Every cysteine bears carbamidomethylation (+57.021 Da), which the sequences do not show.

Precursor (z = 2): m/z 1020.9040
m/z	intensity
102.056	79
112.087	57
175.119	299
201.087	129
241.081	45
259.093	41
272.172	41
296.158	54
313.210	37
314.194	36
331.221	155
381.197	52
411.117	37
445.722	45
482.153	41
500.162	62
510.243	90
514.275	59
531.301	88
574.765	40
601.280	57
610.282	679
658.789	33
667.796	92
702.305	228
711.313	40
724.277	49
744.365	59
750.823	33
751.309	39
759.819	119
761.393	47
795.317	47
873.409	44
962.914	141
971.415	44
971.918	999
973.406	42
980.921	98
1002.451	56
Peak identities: E immonium 102.056, R-NH3 immonium 112.087, y1 175.119, int AE 201.087, int EE-H2O 241.081, int EE 259.093, b3 296.158, y2-H2O 313.210, y2-NH3 314.194, y2 331.221, y8 2+ 510.243, y4-NH3 514.275, y4 531.301, y9 2+ 574.765, y10-H2O 2+ 601.280, y10 2+ 610.282, y11-H2O 2+ 658.789, y11 2+ 667.796, y12-H3PO4 2+ 702.305, b7-H3PO4 724.277, y6-NH3 744.365, y13-H3PO4 2+ 759.819, y6 761.393, b8-H3PO4 795.317, y7-NH3 873.409, prec-H3PO4 2+ 971.918, y8-NH3 1002.451
Suggested sequence: (-17.03)-QLAEDS(+79.97)DAEEETEAERR - 99%
Mods: cyclisation to pyroglutamate on the N-terminus and phosphorylation on S6
Molecular formula: C77H122N23O40P
Intensity explained: 84%
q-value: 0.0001
Protein match: Eukaryotic translation initiation factor 3 subunit J (hcr-1, Q7S931)
Observed mass: 2039.793 Da

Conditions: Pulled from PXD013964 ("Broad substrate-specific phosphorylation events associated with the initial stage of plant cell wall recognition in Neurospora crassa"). In terms of species, the sample is from Neurospora crassa. The protein sample was treated with trypsin for digestion. The instrument was Q Exactive.